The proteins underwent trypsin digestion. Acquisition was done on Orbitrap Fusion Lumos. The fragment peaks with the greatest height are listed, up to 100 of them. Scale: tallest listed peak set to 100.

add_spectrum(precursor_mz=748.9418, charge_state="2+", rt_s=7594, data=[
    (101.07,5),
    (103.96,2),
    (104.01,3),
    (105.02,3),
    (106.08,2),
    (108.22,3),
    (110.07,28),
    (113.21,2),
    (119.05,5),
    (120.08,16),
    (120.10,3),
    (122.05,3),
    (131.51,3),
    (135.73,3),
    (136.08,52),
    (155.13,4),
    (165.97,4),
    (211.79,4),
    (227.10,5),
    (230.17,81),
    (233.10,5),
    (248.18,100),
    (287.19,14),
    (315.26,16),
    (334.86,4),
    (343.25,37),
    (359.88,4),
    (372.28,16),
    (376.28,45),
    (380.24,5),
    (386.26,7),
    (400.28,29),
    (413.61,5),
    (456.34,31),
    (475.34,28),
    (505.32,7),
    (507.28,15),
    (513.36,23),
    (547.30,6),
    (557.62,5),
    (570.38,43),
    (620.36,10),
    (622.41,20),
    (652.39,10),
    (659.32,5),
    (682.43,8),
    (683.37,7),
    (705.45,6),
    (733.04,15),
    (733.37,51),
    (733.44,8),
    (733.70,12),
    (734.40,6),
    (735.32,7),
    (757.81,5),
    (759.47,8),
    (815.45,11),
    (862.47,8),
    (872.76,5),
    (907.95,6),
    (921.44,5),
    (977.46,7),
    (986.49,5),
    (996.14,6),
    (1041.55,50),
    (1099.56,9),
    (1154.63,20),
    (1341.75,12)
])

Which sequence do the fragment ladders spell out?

The precursor ion (m/z 748.9418, charge 2+) has a neutral mass of 1495.869 Da.

From the C-terminus, the y series, with water plus one proton (19.018) as its origin:
y1 376.28: +357.26 = K(+229.16)
y2 505.32: +129.04 = E
y3 652.39: +147.07 = F
y4 815.45: +163.06 = Y
y6 1041.55: +226.10 = a gap consistent with E + P
y7 1154.63: +113.08 = L/I
What remains between the final y ion and the whole peptide (MH+)? 342.25 = L/I with the terminal +229.16

b-ion series, N-terminus onward, starting at 1.007 (a proton):
b1 343.25: +342.24 = L/I with the terminal +229.16
b2 456.34: +113.09 = L/I
b4 682.43: +226.09 = a gap consistent with E + P

That gives (+229.16)-LL(226.09 Da)YFEK(+229.16); these steps do not settle the rest. Read L as L or I.

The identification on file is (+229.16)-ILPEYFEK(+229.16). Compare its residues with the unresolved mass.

The gap of 226.09 is PE, calculated 226.095.
Its calculated mass is 1495.869 Da, and the precursor gives 1495.869.

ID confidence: almost certain
Peak annotations: imm(F) at 120.08 | imm(Y) at 136.08 | whole tag at 230.17 | a1 at 315.26 | b1 at 343.25 | y1 at 376.28 | b2 at 456.34 | y2 at 505.32 | y3 at 652.39 | b4 at 682.43 | y4 at 815.45 | y6 at 1041.55 | y7 at 1154.63